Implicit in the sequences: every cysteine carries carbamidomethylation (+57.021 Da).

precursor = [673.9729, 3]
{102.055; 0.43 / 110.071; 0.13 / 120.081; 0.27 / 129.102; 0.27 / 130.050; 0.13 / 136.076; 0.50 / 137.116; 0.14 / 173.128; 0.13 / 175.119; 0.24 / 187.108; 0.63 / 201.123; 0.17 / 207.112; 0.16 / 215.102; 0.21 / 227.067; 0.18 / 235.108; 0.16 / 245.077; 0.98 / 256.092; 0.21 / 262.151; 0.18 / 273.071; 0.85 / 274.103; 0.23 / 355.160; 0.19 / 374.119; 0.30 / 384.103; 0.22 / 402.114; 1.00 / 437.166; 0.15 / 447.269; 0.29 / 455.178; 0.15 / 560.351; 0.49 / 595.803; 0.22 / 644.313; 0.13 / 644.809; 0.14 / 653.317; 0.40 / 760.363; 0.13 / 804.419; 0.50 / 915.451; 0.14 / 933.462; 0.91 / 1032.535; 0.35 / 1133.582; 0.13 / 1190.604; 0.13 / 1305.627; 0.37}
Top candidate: (+42.01)-DDEVDVDGTVEEDLGKSR, 99%
Modifications: acetylation on the N-terminus | Calculated mass: 2018.8916 Da | Share of listed intensity explained: 82% | Protein: Endoplasmin (HSP90B1, P14625) | Protein positions: 22-39 | Measured neutral mass: 2018.897 Da
Ion assignments: 102.055 = imm E; 130.050 = a(1); 173.128 = int(TV-CO); 175.119 = y(1); 187.108 = int(VD-CO); 201.123 = int(TV); 215.102 = int(VD); 245.077 = a(2); 256.092 = int(DGT-H2O); 262.151 = y(2); 273.071 = b(2); 274.103 = int(DGT); 374.119 = a(3); 384.103 = b(3)-H2O; 402.114 = b(3); 447.269 = y(4); 560.351 = y(5); 595.803 = y(11)++; 644.313 = y(12)-H2O++; 644.809 = y(12)-NH3++; 653.317 = y(12)++; 760.363 = y(14)++; 804.419 = y(7); 915.451 = y(8)-H2O; 933.462 = y(8); 1032.535 = y(9); 1133.582 = y(10); 1190.604 = y(11); 1305.627 = y(12)

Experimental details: Sample: Homo sapiens. Sample conditions: material: breast tumour tissue (FFPE) spiked with super-SILAC mix. Fragmentation type: HCD.